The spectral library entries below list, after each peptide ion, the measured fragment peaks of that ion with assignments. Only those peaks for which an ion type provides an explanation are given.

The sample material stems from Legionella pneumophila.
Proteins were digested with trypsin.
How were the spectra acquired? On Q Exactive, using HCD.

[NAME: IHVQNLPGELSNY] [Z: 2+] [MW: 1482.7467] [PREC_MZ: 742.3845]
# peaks
m=110.072 i=148 [Imm-H]
m=136.076 i=645 [Imm-Y]
m=182.082 i=177 [y1+]
m=251.151 i=190 [b2+]
m=279.098 i=190 [y2-NH3+]
m=284.124 i=341 [int(PGE)]
m=296.125 i=205 [y2+]
m=350.219 i=165 [b3+]
m=366.130 i=87 [y3-NH3+]
m=383.157 i=85 [y3+]
m=397.209 i=142 [int(LPGE)]
m=455.262 i=58 [int(VQNL)]
m=478.279 i=72 [b4+]
m=484.242 i=60 [int(PGELS)]
m=575.294 i=62 [b5-NH3+]
m=592.321 i=292 [b5+]
m=598.286 i=66 [int(PGELSN)]
m=677.411 i=124 [a6+]
m=688.378 i=132 [b6-NH3+]
m=705.406 i=1000 [b6+]
m=779.359 i=301 [y7+]
m=988.523 i=377 [b9+]
m=1101.607 i=119 [b10+]
//
Confidence: 99%

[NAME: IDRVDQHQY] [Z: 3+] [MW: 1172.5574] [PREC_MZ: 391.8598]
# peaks
m=101.071 i=447 [Imm-Q]
m=110.072 i=993 [Imm-H]
m=136.076 i=652 [Imm-Y]
m=182.081 i=265 [y1+]
m=201.123 i=69 [a2+]
m=292.129 i=652 [y2-H2O+]
m=293.113 i=469 [y2-NH3+]
m=310.139 i=213 [y2+]
m=371.204 i=206 [int(DRV)]
m=432.720 i=79 [b7++]
m=447.199 i=107 [y3+]
m=464.716 i=146 [y7-NH3++]
m=473.230 i=83 [y7++]
m=486.230 i=1000 [int(DRVD)]
m=499.262 i=74 [int(RVDQ)]
m=522.230 i=740 [y8-NH3++]
m=530.744 i=862 [y8++]
m=557.247 i=96 [y4-H2O+]
m=558.230 i=173 [y4-NH3+]
m=575.258 i=80 [y4+]
m=599.314 i=112 [b5+]
m=690.285 i=65 [y5+]
m=727.374 i=237 [b6+]
//
Confidence: 99%